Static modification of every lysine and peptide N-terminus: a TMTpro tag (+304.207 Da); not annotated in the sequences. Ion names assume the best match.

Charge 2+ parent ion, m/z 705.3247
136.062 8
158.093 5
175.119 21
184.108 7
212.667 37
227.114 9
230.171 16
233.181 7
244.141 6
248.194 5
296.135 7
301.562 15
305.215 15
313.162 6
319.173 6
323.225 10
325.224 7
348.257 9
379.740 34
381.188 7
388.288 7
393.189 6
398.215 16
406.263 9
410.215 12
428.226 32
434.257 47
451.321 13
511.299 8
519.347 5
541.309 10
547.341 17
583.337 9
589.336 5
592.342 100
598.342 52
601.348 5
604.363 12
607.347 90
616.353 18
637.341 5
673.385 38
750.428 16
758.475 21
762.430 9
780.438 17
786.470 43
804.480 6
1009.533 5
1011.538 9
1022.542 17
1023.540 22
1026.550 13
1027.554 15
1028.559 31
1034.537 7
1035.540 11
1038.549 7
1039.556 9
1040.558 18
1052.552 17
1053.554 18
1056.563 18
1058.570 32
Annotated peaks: y1-NH3 (158.09), y1 (175.12), y2-H3PO4 (244.14), whole tag (305.22), a1 (406.26), y4-H3PO4 (428.23), b1 (434.26), a2 (519.35), y5-H3PO4 (541.31), b2 (547.34), b3 (604.36), b4-H3PO4 (673.39), b5-H3PO4 (786.47)
Possible peptides: {"ELGS[Phospho]LPSS[Phospho]R": 0.85, "ELGS[Phospho]LPS[Phospho]SR": 0.15}
The fragments leave the site open.
Chemical formula: C47[13C]7H95N13[15N]2O24P2
Monoisotopic mass: 1408.6325 Da
Share of listed intensity explained: 23%
Source protein: Cullin-9 (Cul9, Q80TT8)
Location: 581-589

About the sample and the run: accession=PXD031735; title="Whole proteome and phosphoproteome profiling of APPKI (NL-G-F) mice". The analysed material came from Mus musculus. Brain proteome and phosphoproteome of APP knock-in (NL-G-F) mice were profiled with TMT labelling and compared with wild type controls to understand molecular changes in amyloid pathology. Conditions of this sample: material: brain. The protein sample was treated with trypsin for digestion. Instrument: Q Exactive HF, HCD.